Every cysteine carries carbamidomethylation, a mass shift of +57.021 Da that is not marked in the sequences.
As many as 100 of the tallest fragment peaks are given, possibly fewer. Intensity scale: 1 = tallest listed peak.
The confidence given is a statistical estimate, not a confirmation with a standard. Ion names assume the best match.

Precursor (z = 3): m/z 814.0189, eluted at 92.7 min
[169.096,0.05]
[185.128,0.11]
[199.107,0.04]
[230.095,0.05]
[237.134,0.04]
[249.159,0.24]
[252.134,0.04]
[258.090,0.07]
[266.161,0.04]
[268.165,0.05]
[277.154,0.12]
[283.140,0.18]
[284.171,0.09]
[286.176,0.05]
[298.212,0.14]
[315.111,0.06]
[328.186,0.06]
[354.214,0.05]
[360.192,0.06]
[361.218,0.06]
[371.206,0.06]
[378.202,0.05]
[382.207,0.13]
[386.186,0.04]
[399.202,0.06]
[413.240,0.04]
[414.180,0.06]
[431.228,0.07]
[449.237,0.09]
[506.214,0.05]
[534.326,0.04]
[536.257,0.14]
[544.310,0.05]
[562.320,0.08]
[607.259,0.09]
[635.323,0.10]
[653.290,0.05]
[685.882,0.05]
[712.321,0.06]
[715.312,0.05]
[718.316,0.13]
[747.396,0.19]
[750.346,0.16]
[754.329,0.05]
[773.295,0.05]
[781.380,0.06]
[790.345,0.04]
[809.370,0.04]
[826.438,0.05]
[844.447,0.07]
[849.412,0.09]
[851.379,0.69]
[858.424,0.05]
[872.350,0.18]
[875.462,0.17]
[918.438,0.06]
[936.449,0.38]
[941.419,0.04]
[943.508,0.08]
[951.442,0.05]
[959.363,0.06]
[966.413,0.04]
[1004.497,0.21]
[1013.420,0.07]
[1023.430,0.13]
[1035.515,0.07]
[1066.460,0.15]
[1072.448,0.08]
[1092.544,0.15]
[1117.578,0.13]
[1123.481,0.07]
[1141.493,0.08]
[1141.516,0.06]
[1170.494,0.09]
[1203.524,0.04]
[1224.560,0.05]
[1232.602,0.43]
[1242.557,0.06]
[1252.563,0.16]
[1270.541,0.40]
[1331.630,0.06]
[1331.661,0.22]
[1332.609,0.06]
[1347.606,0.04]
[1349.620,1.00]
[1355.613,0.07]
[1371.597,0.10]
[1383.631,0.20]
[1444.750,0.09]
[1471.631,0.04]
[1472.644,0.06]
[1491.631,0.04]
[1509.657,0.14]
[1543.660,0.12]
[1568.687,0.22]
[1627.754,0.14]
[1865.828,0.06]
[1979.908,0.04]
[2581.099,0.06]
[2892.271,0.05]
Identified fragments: 506.214 is y4, 607.259 is y5, 754.329 is y6, 851.379 is y7, 966.413 is y8, 1023.430 is y9, 1170.494 is y10, 1471.631 is y13, 1568.687 is y14, 237.134 is b2, 712.321 is b6, 872.350 is b7, 1066.460 is b9, 1123.481 is b10, 1270.541 is b11, 1242.557 is a11, 252.134 is internal PPG, 399.202 is internal PPGF, 1472.644 is y13 iso1
Suggested sequence: HVPFCACPPGFFGDPFTGCNR, confident
Formula: C109H150N30O29S3
Mass error: +0.1 ppm
Intensity explained: 23%
Backbone bonds with an ion: 13 of 20
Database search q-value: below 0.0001
Probably co-isolated: AILVDLEQGTLDSVR, charge 2, m/z 814.95; its peaks: 185.128 is b2, 298.212 is b3, 361.218 is y3, 747.396 is y7, 1004.497 is y9, 1117.578 is y10, 1232.602 is y11, 1444.750 is y13

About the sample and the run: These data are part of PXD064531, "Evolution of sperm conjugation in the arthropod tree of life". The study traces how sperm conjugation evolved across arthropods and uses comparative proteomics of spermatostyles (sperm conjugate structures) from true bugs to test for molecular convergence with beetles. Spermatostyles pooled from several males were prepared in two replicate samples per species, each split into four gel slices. Experimental condition: organism: Cuerna striata; material: spermatostyles (pooled from several males); extract: SDS-PAGE gel slice, in-gel tryptic digest; fraction: gel slice 3. The proteins had been digested by trypsin. Analysis was carried out on Orbitrap Fusion Lumos.